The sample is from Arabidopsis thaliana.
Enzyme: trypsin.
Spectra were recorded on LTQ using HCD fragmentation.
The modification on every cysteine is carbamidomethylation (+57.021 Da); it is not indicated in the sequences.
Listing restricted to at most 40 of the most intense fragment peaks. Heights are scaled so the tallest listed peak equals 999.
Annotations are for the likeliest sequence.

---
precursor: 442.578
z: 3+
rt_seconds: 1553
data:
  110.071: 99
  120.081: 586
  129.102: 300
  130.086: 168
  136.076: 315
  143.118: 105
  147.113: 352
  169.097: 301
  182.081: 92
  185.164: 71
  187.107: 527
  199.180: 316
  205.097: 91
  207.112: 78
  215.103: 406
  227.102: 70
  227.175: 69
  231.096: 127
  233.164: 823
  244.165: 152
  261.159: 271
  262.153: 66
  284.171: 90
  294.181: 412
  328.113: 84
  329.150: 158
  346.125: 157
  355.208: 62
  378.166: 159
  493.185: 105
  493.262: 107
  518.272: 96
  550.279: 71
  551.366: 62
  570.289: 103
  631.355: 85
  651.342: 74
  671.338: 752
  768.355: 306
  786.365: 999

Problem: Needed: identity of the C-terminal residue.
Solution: K, that is, lysine.

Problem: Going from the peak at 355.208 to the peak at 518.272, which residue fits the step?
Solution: Subtraction gives 163.064, which matches the residue mass of tyrosine (Y) (163.063).

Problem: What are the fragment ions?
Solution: 147.11 y1; 284.17 y2; 355.21 y3; 518.27 y4; 631.36 y5; 493.26 y8++; 550.28 y10++; 227.18 b2; 129.10 y1-H2O; 130.09 y1-NH3; 199.18 a2; 110.07 imm H; 136.08 imm Y

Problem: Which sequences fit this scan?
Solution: LLGGPEQLYAHK
Estimated probability: 99%
Also possible: none

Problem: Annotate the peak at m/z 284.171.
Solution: m/z 284.171 = y2; the last 2 residues (HK), charge 1+.